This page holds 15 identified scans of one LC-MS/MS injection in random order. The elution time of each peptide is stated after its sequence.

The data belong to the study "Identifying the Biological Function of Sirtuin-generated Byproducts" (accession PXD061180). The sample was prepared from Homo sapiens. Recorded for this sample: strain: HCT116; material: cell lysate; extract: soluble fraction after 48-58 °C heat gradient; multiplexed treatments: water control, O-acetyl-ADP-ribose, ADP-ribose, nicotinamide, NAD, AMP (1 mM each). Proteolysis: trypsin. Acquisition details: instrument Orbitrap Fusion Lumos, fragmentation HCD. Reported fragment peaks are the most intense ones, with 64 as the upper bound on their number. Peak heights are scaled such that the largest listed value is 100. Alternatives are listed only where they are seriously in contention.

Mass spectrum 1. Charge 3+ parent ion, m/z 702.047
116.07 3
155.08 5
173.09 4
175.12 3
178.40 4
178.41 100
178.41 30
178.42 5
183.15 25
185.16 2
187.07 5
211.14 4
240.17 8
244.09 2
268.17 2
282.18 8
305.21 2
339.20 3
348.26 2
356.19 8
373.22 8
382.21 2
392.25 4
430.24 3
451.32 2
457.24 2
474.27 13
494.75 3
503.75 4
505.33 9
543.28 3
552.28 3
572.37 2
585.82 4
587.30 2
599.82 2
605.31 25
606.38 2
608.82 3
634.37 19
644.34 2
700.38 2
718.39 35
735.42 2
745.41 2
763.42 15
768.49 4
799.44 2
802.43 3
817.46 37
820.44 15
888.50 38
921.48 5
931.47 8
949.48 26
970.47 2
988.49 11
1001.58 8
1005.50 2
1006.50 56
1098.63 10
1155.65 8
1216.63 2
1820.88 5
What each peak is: 1006.50 b7, 888.50 y8, 817.46 y7, 718.39 y6, 949.48 b6, 183.15 PI-CO internal, 605.31 y5, 634.37 b3, 820.44 b5, 763.42 b4, 474.27 y4, 988.49 b7-H2O, 1098.63 y10, 505.33 b2, 373.22 y3, 282.18 PIA internal, 1155.65 y11, 356.19 y3-NH3, 1001.58 y9, 931.47 b6-H2O, 187.07 EG internal, 155.08 GP internal, 921.48 a6, 392.25 b1, 211.14 PI internal, 802.43 b5-H2O, 339.20 GPIA internal, 175.12 y1, 268.17 GPI internal, 457.24 y4-NH3, 735.42 a4, 244.09 GEG internal, 606.38 a3, 745.41 b4-H2O, 305.21 cleaved tag, 700.38 y6-H2O, 1216.63 b9, 587.30 y5-H2O, 799.44 y7-H2O
Putative peptide: [TMTpro]-SLEEGEGPIAVIMTPTR
Match confidence: 99%
Alternative assignments: n/a
RT: 75.1 min

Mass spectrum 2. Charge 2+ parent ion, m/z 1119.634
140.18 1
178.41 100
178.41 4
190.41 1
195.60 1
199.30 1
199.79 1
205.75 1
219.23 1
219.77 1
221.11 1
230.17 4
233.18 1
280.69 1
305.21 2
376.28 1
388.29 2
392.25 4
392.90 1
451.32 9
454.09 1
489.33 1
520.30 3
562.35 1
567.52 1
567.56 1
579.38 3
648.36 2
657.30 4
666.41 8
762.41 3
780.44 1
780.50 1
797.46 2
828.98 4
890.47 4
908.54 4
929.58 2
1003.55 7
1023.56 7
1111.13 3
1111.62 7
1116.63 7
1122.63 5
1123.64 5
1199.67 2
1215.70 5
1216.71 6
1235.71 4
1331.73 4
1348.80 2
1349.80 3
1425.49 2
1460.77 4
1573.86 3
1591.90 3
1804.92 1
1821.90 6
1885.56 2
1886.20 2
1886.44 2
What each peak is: 451.32 y1, 666.41 y3, 1023.56 y6, 1116.63 b7, 1003.55 b6, 1216.71 b8 isotope, 1123.64 y7 isotope, 1122.63 y7, 1215.70 b8, 392.25 b1, 890.47 b5, 908.54 y5, 1235.71 y8, 762.41 b4, 1111.13 p-NH3 2+, 579.38 y2, 1349.80 y9 isotope, 520.30 b2, 648.36 b3, 305.21 cleaved tag, 1348.80 y9, 562.35 y2-NH3
Putative peptide: [TMTpro]-SQQNQLLVDELSQK[TMTpro]
Match confidence: 99%
Alternative assignments: n/a
RT: 52.9 min

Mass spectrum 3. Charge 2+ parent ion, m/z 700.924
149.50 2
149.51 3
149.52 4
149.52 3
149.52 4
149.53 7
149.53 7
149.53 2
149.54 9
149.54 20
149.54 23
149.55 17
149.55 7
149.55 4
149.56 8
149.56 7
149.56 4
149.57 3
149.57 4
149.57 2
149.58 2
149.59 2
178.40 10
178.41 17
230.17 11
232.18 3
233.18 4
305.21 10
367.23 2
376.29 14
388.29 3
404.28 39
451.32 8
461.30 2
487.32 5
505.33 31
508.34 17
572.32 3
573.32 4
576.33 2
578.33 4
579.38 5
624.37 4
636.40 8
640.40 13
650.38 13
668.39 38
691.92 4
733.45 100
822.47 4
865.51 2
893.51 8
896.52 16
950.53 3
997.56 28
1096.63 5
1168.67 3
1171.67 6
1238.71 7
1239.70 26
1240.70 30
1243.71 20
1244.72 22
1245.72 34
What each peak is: 733.45 y5, 404.28 b1, 668.39 b3, 505.33 b2, 997.56 y7, 508.34 y2, 896.52 y6, 376.29 a1, 640.40 a3, 650.38 b3-H2O, 305.21 cleaved tag, 893.51 b6, 636.40 y4, 451.32 y1, 487.32 b2-H2O, 579.38 y3, 691.92 p-H2O 2+, 822.47 b5, 950.53 b7, 367.23 y5 2+, 865.51 a6
Putative peptide: [TMTpro]-VTYPGAGK[TMTpro]
Match confidence: 99%
Alternative assignments: n/a
RT: 20.2 min

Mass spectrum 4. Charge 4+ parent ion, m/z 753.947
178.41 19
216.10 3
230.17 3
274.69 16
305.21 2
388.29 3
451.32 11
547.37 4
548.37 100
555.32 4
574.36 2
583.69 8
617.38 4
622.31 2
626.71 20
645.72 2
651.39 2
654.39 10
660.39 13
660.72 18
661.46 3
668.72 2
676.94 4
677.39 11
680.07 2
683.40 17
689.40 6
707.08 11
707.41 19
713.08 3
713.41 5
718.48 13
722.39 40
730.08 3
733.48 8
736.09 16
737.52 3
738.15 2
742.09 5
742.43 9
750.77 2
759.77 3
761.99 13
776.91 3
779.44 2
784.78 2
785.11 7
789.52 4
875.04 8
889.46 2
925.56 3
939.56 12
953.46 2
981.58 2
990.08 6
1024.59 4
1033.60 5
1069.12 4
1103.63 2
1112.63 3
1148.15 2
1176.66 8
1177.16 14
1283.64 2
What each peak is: 548.37 y2, 626.71 b12 3+, 660.72 b13 3+ isotope, 274.69 y2 2+, 1177.16 b18 2+ isotope, 660.39 b13 3+, 761.99 b9 2+, 718.48 y4, 939.56 b12 2+, 451.32 y1, 742.43 b16 3+ isotope, 733.48 b8 2+, 875.04 b11 2+, 583.69 b11 3+, 1176.66 b18 2+, 990.08 b13 2+, 689.40 b14 3+, 713.41 b15 3+ isotope, 742.09 b16 3+, 1033.60 b14 2+, 1024.59 b14-H2O 2+, 676.94 b7 2+, 1069.12 b15 2+, 789.52 y5, 661.46 y3, 713.08 b15 3+, 737.52 b1, 216.10 SAG internal, 1112.63 b16 2+, 1148.15 b17 2+, 305.21 cleaved tag, 1103.63 b16-H2O 2+, 981.58 b13-NH3 2+, 784.78 b18 3+
Putative peptide: [TMTpro]-K[TMTpro]PRPPPALGPEETSASAGLPK[TMTpro]
Match confidence: 99%
Alternative assignments: n/a
RT: 34.5 min

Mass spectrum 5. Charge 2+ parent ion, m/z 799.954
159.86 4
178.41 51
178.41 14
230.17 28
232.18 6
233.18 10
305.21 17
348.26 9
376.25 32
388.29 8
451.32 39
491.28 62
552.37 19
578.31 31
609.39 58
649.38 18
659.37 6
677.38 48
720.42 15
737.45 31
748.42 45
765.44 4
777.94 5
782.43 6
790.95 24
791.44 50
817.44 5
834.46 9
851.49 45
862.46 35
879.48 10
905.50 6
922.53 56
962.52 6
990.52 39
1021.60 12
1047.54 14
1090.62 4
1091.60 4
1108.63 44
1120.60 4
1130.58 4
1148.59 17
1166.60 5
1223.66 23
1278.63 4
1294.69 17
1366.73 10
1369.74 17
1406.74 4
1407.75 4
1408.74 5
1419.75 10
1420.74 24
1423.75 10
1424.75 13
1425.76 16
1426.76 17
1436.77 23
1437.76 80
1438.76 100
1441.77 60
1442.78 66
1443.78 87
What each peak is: 491.28 b2, 609.39 y3, 922.53 y6, 791.44 p-NH3 2+, 677.38 b4, 851.49 y5, 748.42 b5, 1108.63 y8, 990.52 b7, 451.32 y1, 862.46 b6, 376.25 b1, 578.31 b3, 737.45 y4, 790.95 p-H2O 2+, 1223.66 y9, 552.37 y2, 649.38 a4, 305.21 cleaved tag, 1148.59 b9, 720.42 y4-NH3, 1047.54 b8, 1021.60 y7, 348.26 a1, 834.46 y5-NH3, 962.52 a7, 659.37 b4-H2O, 905.50 y6-NH3, 1120.60 a9, 1130.58 b9-H2O, 1091.60 y8-NH3, 1090.62 y8-H2O
Putative peptide: [TMTpro]-ADSVANQGTK[TMTpro]
Match confidence: 99%
Alternative assignments: n/a
RT: 10.8 min

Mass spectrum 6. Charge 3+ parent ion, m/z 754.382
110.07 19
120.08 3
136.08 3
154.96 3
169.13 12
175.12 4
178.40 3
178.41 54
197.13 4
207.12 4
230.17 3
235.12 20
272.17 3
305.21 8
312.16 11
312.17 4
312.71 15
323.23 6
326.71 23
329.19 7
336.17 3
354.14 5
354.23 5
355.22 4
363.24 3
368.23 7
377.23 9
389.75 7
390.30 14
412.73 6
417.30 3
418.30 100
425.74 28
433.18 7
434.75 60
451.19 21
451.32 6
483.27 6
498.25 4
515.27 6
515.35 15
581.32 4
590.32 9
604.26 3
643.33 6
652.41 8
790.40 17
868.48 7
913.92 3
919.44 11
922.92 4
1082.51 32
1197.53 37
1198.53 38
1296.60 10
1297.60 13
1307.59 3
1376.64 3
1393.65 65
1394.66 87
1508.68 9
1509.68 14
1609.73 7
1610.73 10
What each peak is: 418.30 b1, 1394.66 y11 isotope, 1393.65 y11, 434.75 b5 2+, 1198.53 y9 isotope, 1197.53 y9, 1082.51 y8, 425.74 b5-H2O 2+, 326.71 b3 2+, 451.19 PHTD internal, 235.12 PH internal, 110.07 H immonium, 790.40 y6, 515.35 b2, 1509.68 y12 isotope, 390.30 a1, 1297.60 y10 isotope, 169.13 PV-CO internal, 919.44 y7, 312.16 DPV internal, 1610.73 y13 isotope, 1296.60 y10, 377.23 b4 2+, 590.32 b8 2+, 1508.68 y12, 652.41 b3, 305.21 cleaved tag, 868.48 b5, 368.23 b4-H2O 2+, 1609.73 y13, 329.19 y3, 483.27 b6 2+, 515.27 y4, 643.33 y5, 354.14 HTD internal, 581.32 b8-H2O 2+, 207.12 PH-CO internal, 175.12 y1, 312.17 y3-NH3, 498.25 y4-NH3, 197.13 PV internal, 272.17 y2, 336.17 PHT internal, 120.08 F immonium, 604.26 PVDYE internal, 136.08 Y immonium
Putative peptide: [TMTpro]-IPHTDPVDYEFQWGPR
Match confidence: 99%
Alternative assignments: n/a
RT: 58.9 min

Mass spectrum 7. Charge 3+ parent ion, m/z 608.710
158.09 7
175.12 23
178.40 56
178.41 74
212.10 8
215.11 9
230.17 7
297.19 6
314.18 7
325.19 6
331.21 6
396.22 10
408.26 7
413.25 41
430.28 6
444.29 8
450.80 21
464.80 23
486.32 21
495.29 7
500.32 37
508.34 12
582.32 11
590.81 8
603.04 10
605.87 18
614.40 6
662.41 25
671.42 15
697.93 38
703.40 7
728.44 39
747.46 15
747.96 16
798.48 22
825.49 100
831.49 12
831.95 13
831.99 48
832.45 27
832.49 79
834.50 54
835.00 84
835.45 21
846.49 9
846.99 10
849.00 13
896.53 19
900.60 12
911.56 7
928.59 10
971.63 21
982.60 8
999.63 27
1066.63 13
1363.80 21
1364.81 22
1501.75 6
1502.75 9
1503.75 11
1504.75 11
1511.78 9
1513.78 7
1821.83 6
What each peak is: 825.49 y9, 413.25 y9 2+, 728.44 y8, 697.93 b12 2+, 500.32 b7 2+, 999.63 b7, 662.41 b11 2+, 464.80 b6 2+, 175.12 y1, 1364.81 y15 isotope, 798.48 b5-NH3, 971.63 a7, 1363.80 y15, 896.53 y10, 605.87 b10 2+, 747.96 b13 2+ isotope, 747.46 b13 2+, 671.42 y7, 1066.63 y12, 900.60 a6, 928.59 b6, 396.22 PGGLA internal, 215.11 y2-NH3, 212.10 PGG internal, 982.60 b7-NH3, 408.26 b5 2+, 495.29 PGGLAV internal, 158.09 y1-NH3, 314.18 y3-NH3, 911.56 b6-NH3, 331.21 y3, 325.19 PGGL internal, 430.28 y4, 614.40 y6
Putative peptide: [TMTpro]-RPSLGLAPGGLAVVGR
Match confidence: 99%
Alternative assignments: n/a
RT: 48.9 min

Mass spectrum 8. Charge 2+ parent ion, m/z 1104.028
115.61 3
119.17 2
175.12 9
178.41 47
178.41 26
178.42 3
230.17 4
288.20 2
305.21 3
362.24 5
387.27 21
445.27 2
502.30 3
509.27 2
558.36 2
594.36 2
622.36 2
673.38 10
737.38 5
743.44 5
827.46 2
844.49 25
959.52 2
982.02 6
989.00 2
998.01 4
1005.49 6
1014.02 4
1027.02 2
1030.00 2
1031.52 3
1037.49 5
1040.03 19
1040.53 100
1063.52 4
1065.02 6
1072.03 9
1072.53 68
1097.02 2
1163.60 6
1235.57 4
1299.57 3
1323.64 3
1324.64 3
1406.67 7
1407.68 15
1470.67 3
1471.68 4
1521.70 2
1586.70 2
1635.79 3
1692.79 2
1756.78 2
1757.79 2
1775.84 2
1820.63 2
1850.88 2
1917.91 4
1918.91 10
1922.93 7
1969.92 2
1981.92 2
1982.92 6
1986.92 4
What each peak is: 844.49 y8, 387.27 y3, 673.38 b4-CH4SO, 1072.03 p-CH4SO 2+, 175.12 y1, 1406.67 y13-CH4SO, 1163.60 y11, 362.24 b1, 743.44 y7, 737.38 b4, 1471.68 y13 isotope, 1299.57 b9-CH4SO, 1324.64 y12 isotope, 1323.64 y12, 502.30 y4, 1470.67 y13, 305.21 cleaved tag, 1757.79 b14-CH4SO isotope, 445.27 b2-CH4SO, 1521.70 y14-CH4SO, 288.20 y2, 509.27 b2, 622.36 b3, 959.52 y9, 827.46 y8-NH3, 558.36 b3-CH4SO, 1756.78 b14-CH4SO, 594.36 a3
Putative peptide: [TMTpro]-GM[Oxidation]LDM[Oxidation]C[Carbamidomethyl]GFDTGALDVIR
Match confidence: 99%
Alternative assignments: n/a
RT: 65.1 min

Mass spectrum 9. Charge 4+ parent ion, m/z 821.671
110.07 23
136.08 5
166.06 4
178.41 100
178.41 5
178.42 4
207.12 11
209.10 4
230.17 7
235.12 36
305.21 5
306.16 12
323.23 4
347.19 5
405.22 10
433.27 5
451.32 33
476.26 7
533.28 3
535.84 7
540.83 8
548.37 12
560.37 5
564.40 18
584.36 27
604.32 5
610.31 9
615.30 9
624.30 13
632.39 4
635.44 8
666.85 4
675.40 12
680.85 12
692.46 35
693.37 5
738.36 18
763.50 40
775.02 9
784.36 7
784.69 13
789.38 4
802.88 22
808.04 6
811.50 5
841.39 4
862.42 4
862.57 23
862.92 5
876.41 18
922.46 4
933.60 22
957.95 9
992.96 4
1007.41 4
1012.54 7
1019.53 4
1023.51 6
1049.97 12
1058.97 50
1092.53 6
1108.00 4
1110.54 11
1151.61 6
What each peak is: 1058.97 b16 2+, 763.50 y5, 235.12 PH internal, 692.46 y4, 451.32 y1, 584.36 y9 2+, 110.07 H immonium, 862.57 y6, 933.60 y7, 802.88 b12 2+, 564.40 y2, 876.41 b13 2+, 738.36 b11 2+, 784.69 b18 3+ isotope, 624.30 b9 2+, 680.85 b10 2+, 306.16 PHA internal, 675.40 b4, 1049.97 b16-H2O 2+, 207.12 PH-CO internal, 1110.54 b8, 405.22 PHAV internal, 957.95 b14 2+, 615.30 b9-H2O 2+, 635.44 y3, 784.36 b18 3+, 476.26 PHAVA internal, 535.84 y8 2+, 1023.51 b7, 1092.53 b8-H2O, 808.04 b19 3+, 560.37 b3, 136.08 Y immonium, 305.21 cleaved tag, 209.10 HA internal, 922.46 b6, 533.28 PHAVAG internal
Putative peptide: [TMTpro]-AALDC[Carbamidomethyl]STSHLDEFYSDPHAVAGALK[TMTpro]
Match confidence: 99%
Alternative assignments: n/a
RT: 59.4 min

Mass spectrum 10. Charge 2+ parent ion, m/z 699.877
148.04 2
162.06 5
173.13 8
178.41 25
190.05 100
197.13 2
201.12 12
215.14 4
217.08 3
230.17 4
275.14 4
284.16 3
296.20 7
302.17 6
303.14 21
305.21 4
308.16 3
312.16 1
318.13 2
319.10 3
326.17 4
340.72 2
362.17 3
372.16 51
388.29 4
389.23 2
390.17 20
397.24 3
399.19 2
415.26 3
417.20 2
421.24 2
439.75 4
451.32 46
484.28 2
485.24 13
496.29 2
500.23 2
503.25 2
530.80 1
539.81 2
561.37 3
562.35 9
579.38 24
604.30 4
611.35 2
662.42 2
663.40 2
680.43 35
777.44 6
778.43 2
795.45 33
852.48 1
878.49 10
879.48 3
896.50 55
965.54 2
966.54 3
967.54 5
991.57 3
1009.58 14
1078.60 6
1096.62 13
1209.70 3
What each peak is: 190.05 b1, 896.50 y5, 372.16 b3-H2O, 451.32 y1, 680.43 y3, 795.45 y4, 579.38 y2, 303.14 b2, 390.17 b3, 1009.58 y6, 1096.62 y7, 485.24 b4-H2O, 201.12 IS internal, 878.49 y5-H2O, 562.35 y2-NH3, 173.13 IS-CO internal, 777.44 y4-H2O, 302.17 SLT internal, 1078.60 y7-H2O, 162.06 a1, 326.17 b3-CH4SO, 439.75 y5-H2O 2+, 604.30 b5, 305.21 cleaved tag, 275.14 a2, 215.14 LT internal, 217.08 TD internal, 415.26 ISLT internal, 362.17 a3, 991.57 y6-H2O, 1209.70 y8, 879.48 y5-NH3, 561.37 y2-H2O, 284.16 SLT-H2O internal, 778.43 y4-NH3, 318.13 TDT internal, 662.42 y3-H2O, 539.81 y7-H2O 2+, 197.13 LT-H2O internal, 663.40 y3-NH3, 389.23 y4-H2O 2+, 496.29 y6-H2O 2+, 417.20 SLTD internal, 503.25 b4
Putative peptide: [Acetyl]-M[Oxidation]ISLTDTQK[TMTpro]
Match confidence: 99%
Alternative assignments: n/a
RT: 32.9 min

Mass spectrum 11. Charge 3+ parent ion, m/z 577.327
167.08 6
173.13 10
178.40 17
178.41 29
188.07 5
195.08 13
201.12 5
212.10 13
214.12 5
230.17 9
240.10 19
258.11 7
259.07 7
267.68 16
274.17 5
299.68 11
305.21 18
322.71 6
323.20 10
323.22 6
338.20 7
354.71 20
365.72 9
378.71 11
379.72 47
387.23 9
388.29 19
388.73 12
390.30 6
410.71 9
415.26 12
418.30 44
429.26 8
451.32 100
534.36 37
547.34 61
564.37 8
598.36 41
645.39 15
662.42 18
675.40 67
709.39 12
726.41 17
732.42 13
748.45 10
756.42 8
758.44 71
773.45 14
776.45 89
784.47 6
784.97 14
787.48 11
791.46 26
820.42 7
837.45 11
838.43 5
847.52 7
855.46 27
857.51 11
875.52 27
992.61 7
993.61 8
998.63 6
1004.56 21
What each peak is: 451.32 y1, 776.45 b4, 758.44 b4-H2O, 675.40 b3, 547.34 b2, 418.30 b1, 598.36 y2, 534.36 y2-CH4SO, 875.52 b5, 855.46 y4, 791.46 y4-CH4SO, 1004.56 b6, 240.10 EQ-H2O internal, 305.21 cleaved tag, 662.42 y3-CH4SO, 726.41 y3, 267.68 y2-CH4SO 2+, 709.39 y3-NH3, 857.51 b5-H2O, 299.68 y2 2+, 837.45 y4-H2O, 748.45 a4, 173.13 TV-CO internal, 258.11 EQ internal, 847.52 a5, 390.30 a1, 838.43 y4-NH3, 201.12 TV internal
Putative peptide: [TMTpro]-LEQTVEQM[Oxidation]K[TMTpro]
Match confidence: 99%
Alternative assignments: n/a
RT: 23.2 min

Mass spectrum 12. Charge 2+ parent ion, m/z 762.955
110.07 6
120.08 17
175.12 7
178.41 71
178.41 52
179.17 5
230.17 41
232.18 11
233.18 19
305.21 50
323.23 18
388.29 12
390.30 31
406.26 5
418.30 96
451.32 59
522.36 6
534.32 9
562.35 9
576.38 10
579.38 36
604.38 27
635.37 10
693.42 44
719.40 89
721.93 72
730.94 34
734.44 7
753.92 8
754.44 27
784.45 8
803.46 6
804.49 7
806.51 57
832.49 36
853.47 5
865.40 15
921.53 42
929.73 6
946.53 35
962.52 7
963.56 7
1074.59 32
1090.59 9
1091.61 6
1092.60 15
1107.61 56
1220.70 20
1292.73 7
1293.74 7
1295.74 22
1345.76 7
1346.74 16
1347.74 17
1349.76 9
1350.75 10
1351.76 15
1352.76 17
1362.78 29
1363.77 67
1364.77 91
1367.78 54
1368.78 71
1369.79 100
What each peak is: 418.30 b1, 719.40 b3, 451.32 y1, 806.51 y4, 1107.61 y6, 305.21 cleaved tag, 693.42 y3, 921.53 y5, 832.49 b4, 579.38 y2, 946.53 b5, 1074.59 b6, 390.30 a1, 754.44 p-NH3 2+, 604.38 b2, 576.38 a2, 1090.59 y6-NH3, 562.35 y2-NH3, 804.49 a4
Putative peptide: [TMTpro]-LWDLNQK[TMTpro]
Match confidence: 99%
Alternative assignments: n/a
RT: 53.7 min

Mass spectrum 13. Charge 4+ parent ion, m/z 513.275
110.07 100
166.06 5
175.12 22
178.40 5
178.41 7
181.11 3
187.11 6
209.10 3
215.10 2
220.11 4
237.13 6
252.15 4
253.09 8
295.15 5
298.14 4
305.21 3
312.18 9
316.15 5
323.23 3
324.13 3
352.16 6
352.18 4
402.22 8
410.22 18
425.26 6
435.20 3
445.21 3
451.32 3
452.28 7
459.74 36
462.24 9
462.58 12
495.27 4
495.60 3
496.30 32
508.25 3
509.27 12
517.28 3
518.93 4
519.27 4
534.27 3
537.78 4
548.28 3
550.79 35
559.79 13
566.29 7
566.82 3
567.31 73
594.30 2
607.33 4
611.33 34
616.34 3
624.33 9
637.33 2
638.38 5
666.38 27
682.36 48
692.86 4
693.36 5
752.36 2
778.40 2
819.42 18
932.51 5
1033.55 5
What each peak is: 110.07 H immonium, 567.31 b2, 682.36 y6, 459.74 b5 2+, 550.79 b7-H2O 2+, 611.33 y5, 496.30 y4, 666.38 b3, 175.12 y1, 410.22 y7 2+, 819.42 y7, 559.79 b7 2+, 509.27 b6 2+, 462.58 y12 3+ isotope, 462.24 y12 3+, 312.18 y2, 624.33 y11 2+, 253.09 HD internal, 402.22 b4 2+, 452.28 b1, 425.26 y3, 352.16 DVH internal, 237.13 VH internal, 187.11 DV-CO internal, 295.15 y2-NH3, 1033.55 y9, 316.15 DVT internal, 693.36 y12 2+ isotope, 932.51 y8, 638.38 a3, 519.27 b11 3+ isotope, 298.14 DVT-H2O internal, 518.93 b11 3+, 607.33 b8-H2O 2+, 692.86 y12 2+, 517.28 y9 2+, 209.10 HA internal, 181.11 HA-CO internal, 324.13 HAD internal, 616.34 b8 2+, 305.21 cleaved tag, 566.82 y10 2+, 594.30 y5-NH3, 215.10 DV internal
Putative peptide: [TMTpro]-FDVHDVTLHADAIHR
Match confidence: 99%
Alternative assignments: n/a
RT: 32.8 min

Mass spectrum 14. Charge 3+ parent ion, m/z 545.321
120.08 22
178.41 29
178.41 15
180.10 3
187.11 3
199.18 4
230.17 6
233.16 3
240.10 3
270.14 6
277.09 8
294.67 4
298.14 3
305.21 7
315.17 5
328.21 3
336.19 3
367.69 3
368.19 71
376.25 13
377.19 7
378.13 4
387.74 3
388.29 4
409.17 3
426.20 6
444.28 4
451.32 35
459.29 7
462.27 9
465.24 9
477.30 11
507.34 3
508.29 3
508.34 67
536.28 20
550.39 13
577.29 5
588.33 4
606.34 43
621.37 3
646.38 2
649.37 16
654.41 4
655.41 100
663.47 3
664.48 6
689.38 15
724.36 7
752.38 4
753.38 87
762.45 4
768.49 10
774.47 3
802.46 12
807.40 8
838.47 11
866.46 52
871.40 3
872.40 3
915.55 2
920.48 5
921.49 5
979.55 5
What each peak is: 655.41 y3, 753.38 b4, 508.34 y2, 866.46 b5, 606.34 b3, 451.32 y1, 120.08 F immonium, 689.38 b4-CH4SO, 376.25 b1, 802.46 b5-CH4SO, 838.47 a5, 477.30 b2, 768.49 y4, 277.09 EM[Oxidation] internal, 459.29 b2-H2O, 305.21 cleaved tag, 979.55 b6, 378.13 TEM[Oxidation] internal, 588.33 b3-H2O, 328.21 y3 2+, 915.55 b6-CH4SO
Putative peptide: [TMTpro]-ATEM[Oxidation]LIFGK[TMTpro]
Match confidence: 99%
Alternative assignments: n/a
RT: 55.5 min

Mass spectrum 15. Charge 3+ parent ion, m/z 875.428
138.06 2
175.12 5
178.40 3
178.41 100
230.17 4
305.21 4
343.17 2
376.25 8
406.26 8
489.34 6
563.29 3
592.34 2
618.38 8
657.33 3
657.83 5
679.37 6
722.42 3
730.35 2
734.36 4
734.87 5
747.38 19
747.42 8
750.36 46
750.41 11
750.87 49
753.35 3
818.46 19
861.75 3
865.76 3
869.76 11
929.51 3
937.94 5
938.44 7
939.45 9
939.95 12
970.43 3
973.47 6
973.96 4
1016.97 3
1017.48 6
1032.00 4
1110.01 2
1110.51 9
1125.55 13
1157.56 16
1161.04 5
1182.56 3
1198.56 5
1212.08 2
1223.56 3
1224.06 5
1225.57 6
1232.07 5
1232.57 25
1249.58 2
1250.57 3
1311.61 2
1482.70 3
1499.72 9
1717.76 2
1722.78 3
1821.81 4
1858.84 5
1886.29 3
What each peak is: 750.87 y14 2+ isotope, 750.36 y14 2+, 747.38 y7, 1157.56 y11, 1125.55 b7, 939.95 b14 2+ isotope, 750.41 b4, 869.76 p-NH3 3+, 939.45 b14 2+, 1499.72 y14, 406.26 b1, 938.44 y17 2+ isotope, 679.37 b3, 973.47 y9, 1225.57 b20 2+, 1017.48 y19 2+ isotope, 175.12 y1, 734.87 b10 2+ isotope, 937.94 y17 2+, 734.36 b10 2+, 305.21 cleaved tag, 563.29 y5, 1016.97 y19 2+, 722.42 a4, 1482.70 y14-NH3, 657.33 y12 2+, 730.35 y7-NH3, 1110.01 y20 2+, 343.17 GER internal, 592.34 b2, 1311.61 b9
Putative peptide: [TMTpro]-TWSAPYDGERPSPEPSPFGSR
Match confidence: 99%
Alternative assignments: n/a
RT: 36.5 min